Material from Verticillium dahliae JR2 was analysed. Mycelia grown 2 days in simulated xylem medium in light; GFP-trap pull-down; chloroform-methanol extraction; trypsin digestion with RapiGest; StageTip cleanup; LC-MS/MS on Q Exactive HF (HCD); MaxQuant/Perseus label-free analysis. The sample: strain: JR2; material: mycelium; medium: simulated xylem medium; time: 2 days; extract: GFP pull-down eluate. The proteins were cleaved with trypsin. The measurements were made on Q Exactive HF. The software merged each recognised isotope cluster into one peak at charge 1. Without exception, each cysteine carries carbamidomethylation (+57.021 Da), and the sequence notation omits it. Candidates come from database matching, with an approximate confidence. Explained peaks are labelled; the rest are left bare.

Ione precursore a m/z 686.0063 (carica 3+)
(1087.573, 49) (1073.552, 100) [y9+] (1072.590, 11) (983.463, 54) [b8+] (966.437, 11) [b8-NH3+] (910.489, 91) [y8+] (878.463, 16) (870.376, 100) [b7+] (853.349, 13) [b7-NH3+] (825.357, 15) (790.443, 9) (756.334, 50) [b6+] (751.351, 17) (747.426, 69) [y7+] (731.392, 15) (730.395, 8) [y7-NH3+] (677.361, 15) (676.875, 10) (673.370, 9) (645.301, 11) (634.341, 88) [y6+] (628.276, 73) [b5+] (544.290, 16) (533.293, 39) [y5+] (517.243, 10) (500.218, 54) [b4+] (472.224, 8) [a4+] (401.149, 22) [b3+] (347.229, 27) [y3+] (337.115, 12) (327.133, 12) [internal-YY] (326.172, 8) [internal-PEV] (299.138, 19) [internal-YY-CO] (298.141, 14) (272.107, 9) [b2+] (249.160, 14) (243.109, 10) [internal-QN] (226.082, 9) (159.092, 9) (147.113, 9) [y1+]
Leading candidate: [Carbamyl]-MPEVQQNIYYITGESLK
Probability correct: 85%
PTMs: carbamylation on the N-terminus; Molecular formula: C91H142N22O30S; Matched intensity: 77%; Bonds covered: 13 of 16; Measured neutral mass: 2054.997 Da; Order not shown by the fragments: M1-P2, G13-E14, S15-L16